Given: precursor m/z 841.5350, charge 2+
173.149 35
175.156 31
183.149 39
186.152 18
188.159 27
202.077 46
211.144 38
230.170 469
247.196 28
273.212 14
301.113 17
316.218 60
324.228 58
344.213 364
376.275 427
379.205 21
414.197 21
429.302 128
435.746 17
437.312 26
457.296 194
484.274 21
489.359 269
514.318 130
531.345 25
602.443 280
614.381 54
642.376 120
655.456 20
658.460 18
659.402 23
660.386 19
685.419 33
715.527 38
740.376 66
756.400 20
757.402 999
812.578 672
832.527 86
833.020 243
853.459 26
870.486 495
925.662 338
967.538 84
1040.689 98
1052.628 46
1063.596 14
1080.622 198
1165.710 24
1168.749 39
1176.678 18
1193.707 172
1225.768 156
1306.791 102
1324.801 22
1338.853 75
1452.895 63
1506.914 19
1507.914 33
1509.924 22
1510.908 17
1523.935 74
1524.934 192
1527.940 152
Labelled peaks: 376.275 y1 +K(tmt), 489.359 y2 +L, 602.443 y3 +L, 715.527 y4 +I, 812.578 y5 +P, 925.662 y6 +L, 1040.689 y7 +D, 1168.749 y8 +Q, 1225.768 y9 +G, 1338.853 y10 +L, 344.213 b1 +(tmt)-N, 457.296 b2 +L, 514.318 b3 +G, 642.376 b4 +Q, 757.402 b5 +D, 870.486 b6 +L, 967.538 b7 +P, 1080.622 b8 +I, 1193.707 b9 +L, 1306.791 b10 +L, 740.376 b5-NH3, 853.459 b6-NH3, 1063.596 b8-NH3, 1176.678 b9-NH3, 316.218 a1, 429.302 a2, 614.381 a4, 1052.628 a8, 1165.710 a9, 832.527 precursor-H2O++, 833.020 precursor-NH3++, 183.149 internal-LP-CO, 211.144 internal-LP, 301.113 internal-GQD, 324.228 internal-LPI, 414.197 internal-LGQD, 437.312 internal-LPIL, 230.170 tag ion
Likeliest peptide: (tmt)-NLGQDLPILLK(tmt), almost certain
Calculated mass: 1681.0544 Da
Backbone bonds with an ion: 10 of 10
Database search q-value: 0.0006
Observed mass: 1681.055 Da
Order taken from the database: none

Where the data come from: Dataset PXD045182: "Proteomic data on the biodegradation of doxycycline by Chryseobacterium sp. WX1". Sample origin: Chryseobacterium sp. P567. Sample conditions: strain: WX1; material: cells; time: 24 h; medium: doxycycline degradation medium. Proteins were proteolysed with trypsin. The instrument in this experiment was Orbitrap Exploris 480; ions were fragmented by HCD.